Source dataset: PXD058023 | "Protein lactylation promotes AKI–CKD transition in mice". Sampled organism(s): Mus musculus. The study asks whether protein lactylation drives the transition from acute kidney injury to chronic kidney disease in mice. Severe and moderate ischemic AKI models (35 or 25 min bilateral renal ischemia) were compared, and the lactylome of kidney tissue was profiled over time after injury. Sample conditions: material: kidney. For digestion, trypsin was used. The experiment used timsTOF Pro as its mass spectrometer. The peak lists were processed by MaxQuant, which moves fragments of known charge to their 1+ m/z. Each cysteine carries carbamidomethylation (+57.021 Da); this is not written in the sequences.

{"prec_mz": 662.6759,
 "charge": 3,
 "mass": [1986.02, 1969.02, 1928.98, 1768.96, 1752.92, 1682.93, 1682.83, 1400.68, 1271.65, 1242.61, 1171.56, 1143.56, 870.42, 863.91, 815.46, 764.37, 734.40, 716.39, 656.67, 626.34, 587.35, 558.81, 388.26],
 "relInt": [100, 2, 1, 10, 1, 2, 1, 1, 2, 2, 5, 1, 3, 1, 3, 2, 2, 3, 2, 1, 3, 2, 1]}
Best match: GCSK[hydroxyisobutyryl]THLPGFVEQAGALK (highly likely, 90%)
Modifications: hydroxyisobutyrylation on K4; Chemical formula: C87H140N24O27S; Share of listed intensity explained: 91%; Cleavages seen: 10 of 17; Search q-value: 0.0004; Source protein: Peroxiredoxin-5, mitochondrial (Prdx5, P99029); Specificity: one end was not made by the enzyme; Stretches of unproven order: S3-K4, T5-L7, P8-F10, G15-A16, L17-K18
Fragment ions:
388.26  y4
587.35  y6
716.39  y7
815.46  y8
558.81  y11 2+
734.40  y14 2+
1768.96  y16
1928.98  y17
870.42  b7
1171.56  b10
764.37  b13 2+
863.91  b16 2+
1143.56  a10
656.67  prec-H2O 3+
1986.02  prec